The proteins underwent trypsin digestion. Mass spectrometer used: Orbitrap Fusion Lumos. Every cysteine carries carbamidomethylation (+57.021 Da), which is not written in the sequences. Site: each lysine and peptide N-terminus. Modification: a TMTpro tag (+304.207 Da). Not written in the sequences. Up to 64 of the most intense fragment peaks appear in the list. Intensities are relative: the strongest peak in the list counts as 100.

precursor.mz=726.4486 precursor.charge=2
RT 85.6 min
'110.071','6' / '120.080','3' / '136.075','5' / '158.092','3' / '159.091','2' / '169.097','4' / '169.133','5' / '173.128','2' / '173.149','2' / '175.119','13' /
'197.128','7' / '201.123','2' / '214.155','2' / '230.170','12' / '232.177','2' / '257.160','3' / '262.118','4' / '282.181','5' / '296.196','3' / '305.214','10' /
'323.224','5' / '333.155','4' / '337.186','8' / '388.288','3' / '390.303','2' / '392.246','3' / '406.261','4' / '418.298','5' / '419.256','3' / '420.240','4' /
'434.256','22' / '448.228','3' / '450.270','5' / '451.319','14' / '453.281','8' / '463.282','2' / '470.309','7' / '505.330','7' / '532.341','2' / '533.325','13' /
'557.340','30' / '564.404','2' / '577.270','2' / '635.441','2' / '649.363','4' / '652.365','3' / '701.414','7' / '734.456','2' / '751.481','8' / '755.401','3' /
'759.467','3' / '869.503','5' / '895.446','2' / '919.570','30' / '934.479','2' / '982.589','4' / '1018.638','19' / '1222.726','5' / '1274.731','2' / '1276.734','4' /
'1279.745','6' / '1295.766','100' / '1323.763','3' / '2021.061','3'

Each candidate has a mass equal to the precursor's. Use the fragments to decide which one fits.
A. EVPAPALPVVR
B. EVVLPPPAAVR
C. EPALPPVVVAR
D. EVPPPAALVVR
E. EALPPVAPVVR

Final answer: A, EVPAPALPVVR. The b and y ion matches total 10 for A, 6 for B, 3 for C, 5 for D and 5 for E.

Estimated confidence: high
Annotated peaks: 919.57 (y9), 434.26 (b1), 1018.64 (y10), 175.12 (y1), 533.33 (b2), 305.21 (whole tag), 751.48 (y7), 453.28 (y4-NH3), 337.19 (int(PAPA)), 701.41 (b4), 505.33 (a2), 470.31 (y4), 869.50 (b6), 282.18 (int(PAL)), 450.27 (int(PAPAL)), 406.26 (a1), 982.59 (b7), 158.09 (y1-NH3), 296.20 (int(PVV)), 257.16 (y2-NH3), 734.46 (y7-NH3)